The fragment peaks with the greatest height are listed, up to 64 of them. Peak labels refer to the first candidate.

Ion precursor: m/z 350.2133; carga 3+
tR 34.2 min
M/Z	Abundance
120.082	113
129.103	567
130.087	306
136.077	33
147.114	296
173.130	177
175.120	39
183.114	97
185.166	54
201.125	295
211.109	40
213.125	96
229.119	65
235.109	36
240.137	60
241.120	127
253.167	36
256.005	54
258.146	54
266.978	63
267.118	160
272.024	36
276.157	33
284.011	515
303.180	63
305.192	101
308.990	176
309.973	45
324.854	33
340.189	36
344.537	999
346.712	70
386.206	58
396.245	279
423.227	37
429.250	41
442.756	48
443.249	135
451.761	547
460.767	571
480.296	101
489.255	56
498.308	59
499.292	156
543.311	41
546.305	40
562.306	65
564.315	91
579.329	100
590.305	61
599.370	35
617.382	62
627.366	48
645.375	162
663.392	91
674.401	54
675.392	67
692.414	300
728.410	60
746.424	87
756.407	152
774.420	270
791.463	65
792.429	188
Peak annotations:
147.114  y1
276.157  y2
423.227  y3
579.329  y4
692.414  y5
346.712  y5++
396.245  y6++
460.767  y7++
258.146  b2
451.761  b7++
129.103  y1-H2O
130.087  y1-NH3
562.306  y4-NH3
674.401  y5-H2O
675.392  y5-NH3
240.137  b2-H2O
241.120  b2-NH3
340.189  b3-NH3
305.192  b5-NH3++
442.756  b7-H2O++
443.249  b7-NH3++
344.537  precursor-NH3+++
201.125  internal-EV-CO
211.109  internal-EV-H2O
229.119  internal-EV
498.308  internal-EVIR
546.305  internal-IRFE
120.082  imm. F
Rank 1: KEVIRFEK
Est. probability: 99%
Modifications: none
Molecular formula: C48H81N13O13
Calculated monoisotopic mass: 1047.6077 Da
Matched intensity: 61%
Bonds covered: 7 of 7
Taxon: Homo sapiens
Precursor neutral mass: 1047.618 Da
Order taken from the database: none

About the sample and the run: Material from Homo sapiens was analysed. Proteins were subjected to digestion with trypsin. Fragmentation | HCD.